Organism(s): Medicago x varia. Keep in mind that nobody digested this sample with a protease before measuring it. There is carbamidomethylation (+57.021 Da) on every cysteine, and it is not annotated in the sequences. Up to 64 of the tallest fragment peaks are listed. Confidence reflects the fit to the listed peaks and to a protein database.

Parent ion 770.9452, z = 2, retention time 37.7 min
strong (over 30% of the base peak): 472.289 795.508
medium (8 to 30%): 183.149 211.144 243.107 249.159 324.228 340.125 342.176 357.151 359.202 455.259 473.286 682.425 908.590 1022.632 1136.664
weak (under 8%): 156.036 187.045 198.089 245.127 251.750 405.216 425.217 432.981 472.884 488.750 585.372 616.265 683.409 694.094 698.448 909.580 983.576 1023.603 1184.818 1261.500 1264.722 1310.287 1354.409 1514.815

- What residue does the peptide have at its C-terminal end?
  Leucine or isoleucine (L/I)

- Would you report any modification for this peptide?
  No reportable modification.

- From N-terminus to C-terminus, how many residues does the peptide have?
  It has 13 residues.

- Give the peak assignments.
  472.289  y4
585.372  y5
698.448  y6
795.508  y7
908.590  y8
1022.632  y9
1136.664  y10
1264.722  y11
405.216  b3
455.259  y4-NH3
616.265  b5-NH3
249.159  a2
183.149  IP-CO internal
211.144  IP internal
243.107  QN internal
324.228  IPL internal
342.176  NNI internal
357.151  QNN internal

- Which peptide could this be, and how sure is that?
  #1 YLQNNIPLIPSRI [0.99]

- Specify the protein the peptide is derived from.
  alanine--glyoxylate transaminase (I3SKB1, Medicago truncatula), residues 389 to 401; it is shared, with other genes numbering 1.

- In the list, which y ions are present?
  y4, y5, y6, y7, y8, y9, y10 and y11.

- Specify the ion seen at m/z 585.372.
  The annotation at m/z 585.372 is y5, which stands for the last 5 residues (IPSRI), charge 1+.

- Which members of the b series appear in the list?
  b3.